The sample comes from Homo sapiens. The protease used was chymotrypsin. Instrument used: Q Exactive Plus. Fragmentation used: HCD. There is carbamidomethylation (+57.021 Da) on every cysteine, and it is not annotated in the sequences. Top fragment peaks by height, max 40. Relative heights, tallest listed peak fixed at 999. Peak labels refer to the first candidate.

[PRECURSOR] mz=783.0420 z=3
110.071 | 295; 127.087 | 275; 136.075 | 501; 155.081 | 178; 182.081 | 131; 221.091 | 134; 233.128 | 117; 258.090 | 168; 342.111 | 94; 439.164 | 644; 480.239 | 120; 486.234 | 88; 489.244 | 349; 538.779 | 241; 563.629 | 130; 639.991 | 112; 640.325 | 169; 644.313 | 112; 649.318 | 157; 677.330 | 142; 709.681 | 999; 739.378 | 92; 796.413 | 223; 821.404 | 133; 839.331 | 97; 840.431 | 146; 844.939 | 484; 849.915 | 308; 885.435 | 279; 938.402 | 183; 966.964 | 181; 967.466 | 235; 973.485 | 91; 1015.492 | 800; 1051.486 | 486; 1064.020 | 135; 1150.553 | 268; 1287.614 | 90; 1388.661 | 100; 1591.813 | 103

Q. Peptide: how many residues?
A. It has 21 residues.

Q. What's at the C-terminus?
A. Tyrosine (Y)

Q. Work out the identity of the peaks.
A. y1 +Y = 182.081 | y2 +C = 342.111 | y3 +P = 439.164 | y6 +RED = 839.331 | y7 +V = 938.402 | y8 +I = 1051.486 | y9 +V = 1150.553 | y10 +H = 1287.614 | y10++ = 644.313 | y11 +T = 1388.661 | y14++ +PGV = 821.404 | y15++ +G = 849.915 | y16++ +A = 885.435 | y17++ +Y = 966.964 | y18++ +P = 1015.492 | y18+++ = 677.330 | y19++ +P = 1064.020 | y19+++ = 709.681 | b2 +YG = 221.091 | int(GP-CO) = 127.087 | int(GP) = 155.081 | int(PC) = 258.090 | int(PPYAG) = 486.234 | H immonium = 110.071 | Y immonium = 136.075 | y17++ isotope = 967.466

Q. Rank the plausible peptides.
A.
#1 YGPPYAGPGVTHVIVREDPCY 0.99